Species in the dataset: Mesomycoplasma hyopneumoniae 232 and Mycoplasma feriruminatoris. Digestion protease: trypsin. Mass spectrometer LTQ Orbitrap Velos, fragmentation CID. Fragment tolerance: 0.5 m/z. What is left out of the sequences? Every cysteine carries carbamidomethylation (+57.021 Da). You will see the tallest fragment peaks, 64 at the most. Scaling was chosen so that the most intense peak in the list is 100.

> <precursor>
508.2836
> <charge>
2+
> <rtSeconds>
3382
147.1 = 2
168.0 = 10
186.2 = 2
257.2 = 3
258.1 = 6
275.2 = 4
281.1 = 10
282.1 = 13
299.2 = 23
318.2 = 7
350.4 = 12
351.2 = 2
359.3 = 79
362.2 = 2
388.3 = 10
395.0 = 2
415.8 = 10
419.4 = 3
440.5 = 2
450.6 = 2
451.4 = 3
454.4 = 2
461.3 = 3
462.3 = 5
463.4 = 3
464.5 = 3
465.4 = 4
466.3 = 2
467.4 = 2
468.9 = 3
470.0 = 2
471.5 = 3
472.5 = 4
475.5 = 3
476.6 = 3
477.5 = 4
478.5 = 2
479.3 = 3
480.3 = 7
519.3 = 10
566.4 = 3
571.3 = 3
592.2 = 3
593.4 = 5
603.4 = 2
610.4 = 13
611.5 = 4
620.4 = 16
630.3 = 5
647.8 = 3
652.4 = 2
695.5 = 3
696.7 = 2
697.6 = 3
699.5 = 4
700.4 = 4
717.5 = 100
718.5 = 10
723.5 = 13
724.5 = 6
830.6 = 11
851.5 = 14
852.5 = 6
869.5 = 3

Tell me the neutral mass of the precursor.
1014.553 Da, which is the difference m/z − 1.00728 multiplied by 2.

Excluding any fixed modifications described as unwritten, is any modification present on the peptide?
No modification to report.

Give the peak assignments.
147.1 y1+, 168.0 b2-H2O+, 186.2 b2+, 257.2 y2-H2O+, 258.1 y2-NH3+, 275.2 y2+, 281.1 b3-H2O+, 282.1 b3-NH3+, 299.2 b3+, 350.4 y6-H2O++, 359.3 y6++, 388.3 y3+, 415.8 y7++, 479.3 b5-H2O+, 480.3 b5-NH3+, 519.3 y4+, 603.4 y5-NH3+, 610.4 b6-H2O+, 620.4 y5+, 699.5 y6-H2O+, 717.5 y6+, 718.5 y6+ isotope, 723.5 b7-H2O+, 830.6 y7+, 851.5 b8-H2O+

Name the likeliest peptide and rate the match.
QGLPTMLQK (0.99)

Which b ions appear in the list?
b2 and b3.

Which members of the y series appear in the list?
y1, y2, y3, y4, y5, y6 and y7.

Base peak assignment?
What appears at m/z 717.5 is y6+, namely the last 6 residues (PTMLQK), charge 1+.